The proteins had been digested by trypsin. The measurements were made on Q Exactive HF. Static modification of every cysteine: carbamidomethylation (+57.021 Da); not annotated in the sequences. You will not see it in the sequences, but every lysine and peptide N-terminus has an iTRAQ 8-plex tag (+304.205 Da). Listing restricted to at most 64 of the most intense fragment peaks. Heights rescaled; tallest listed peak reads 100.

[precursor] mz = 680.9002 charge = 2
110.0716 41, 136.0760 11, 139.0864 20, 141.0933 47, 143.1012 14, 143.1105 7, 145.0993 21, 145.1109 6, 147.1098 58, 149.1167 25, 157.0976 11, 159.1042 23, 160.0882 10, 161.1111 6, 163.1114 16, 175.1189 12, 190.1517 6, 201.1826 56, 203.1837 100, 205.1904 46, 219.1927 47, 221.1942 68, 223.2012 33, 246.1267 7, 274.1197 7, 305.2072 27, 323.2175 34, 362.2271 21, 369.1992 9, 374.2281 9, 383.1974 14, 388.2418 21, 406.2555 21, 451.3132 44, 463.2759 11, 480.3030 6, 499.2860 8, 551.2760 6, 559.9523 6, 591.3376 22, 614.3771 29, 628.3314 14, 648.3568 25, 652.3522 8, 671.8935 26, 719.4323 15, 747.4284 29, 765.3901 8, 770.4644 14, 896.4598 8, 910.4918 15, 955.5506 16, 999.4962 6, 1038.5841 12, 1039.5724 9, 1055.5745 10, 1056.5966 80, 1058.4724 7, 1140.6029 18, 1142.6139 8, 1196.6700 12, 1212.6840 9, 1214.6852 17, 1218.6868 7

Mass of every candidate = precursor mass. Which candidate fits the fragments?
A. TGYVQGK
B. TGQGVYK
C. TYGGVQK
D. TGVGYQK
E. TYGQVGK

Option B. How many b and y ions does each candidate match? 5 for A, 10 for B, 4 for C, 5 for D and 4 for E.

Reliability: very strong, 99%
Interpreted peaks: 136.0760 [Imm-Y], 406.2555 [b1], 451.3132 [y1], 463.2759 [b2], 591.3376 [b3], 614.3771 [y2], 648.3568 [b4], 671.8935 [p-H2O++], 719.4323 [a5], 747.4284 [b5], 770.4644 [y4], 910.4918 [b6], 955.5506 [y6]